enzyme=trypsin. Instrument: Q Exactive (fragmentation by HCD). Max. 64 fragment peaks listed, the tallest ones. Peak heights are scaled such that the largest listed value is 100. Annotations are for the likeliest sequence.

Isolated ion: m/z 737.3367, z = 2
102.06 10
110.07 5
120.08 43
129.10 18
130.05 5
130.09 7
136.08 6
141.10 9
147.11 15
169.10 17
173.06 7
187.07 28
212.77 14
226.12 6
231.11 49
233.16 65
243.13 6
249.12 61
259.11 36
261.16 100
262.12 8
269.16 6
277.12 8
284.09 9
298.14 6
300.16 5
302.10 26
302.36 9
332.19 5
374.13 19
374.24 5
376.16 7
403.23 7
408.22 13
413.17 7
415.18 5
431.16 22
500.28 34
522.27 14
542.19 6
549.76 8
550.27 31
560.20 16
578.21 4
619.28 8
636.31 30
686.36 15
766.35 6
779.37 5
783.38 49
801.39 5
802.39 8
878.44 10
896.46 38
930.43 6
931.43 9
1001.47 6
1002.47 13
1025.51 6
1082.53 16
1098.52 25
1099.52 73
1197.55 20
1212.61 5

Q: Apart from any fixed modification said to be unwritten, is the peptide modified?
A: The answer is no.

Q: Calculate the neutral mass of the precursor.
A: Multiplying (m/z − 1.00728) by 2 gives a neutral mass of 1472.659 Da.

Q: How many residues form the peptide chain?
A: Residue count: 12.

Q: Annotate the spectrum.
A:
147.11  y1 +K
408.22  y3 +FN
522.27  y4 +N
636.31  y5 +N
783.38  y6 +F
896.46  y7 +L
1025.51  y8 +E
1082.53  y9 +G
1197.55  y10 +D
277.12  b2 +EF
578.21  b5 +DGE
129.10  y1-H2O
130.09  y1-NH3
619.28  y5-NH3
766.35  y6-NH3
259.11  b2-H2O
374.13  b3-H2O
431.16  b4-H2O
560.20  b5-H2O
102.06  a1
249.12  a2
173.06  int DG
187.07  int GE
233.16  int LF-CO
243.13  int EL
261.16  int LF
262.12  int FN
284.09  int DGE-H2O
300.16  int GEL
302.10  int DGE
376.16  int FNN
415.18  int DGEL
120.08  imm(F)

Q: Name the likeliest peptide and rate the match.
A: EFDGELFNNFNK, confident

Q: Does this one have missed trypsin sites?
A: No missed cleavages.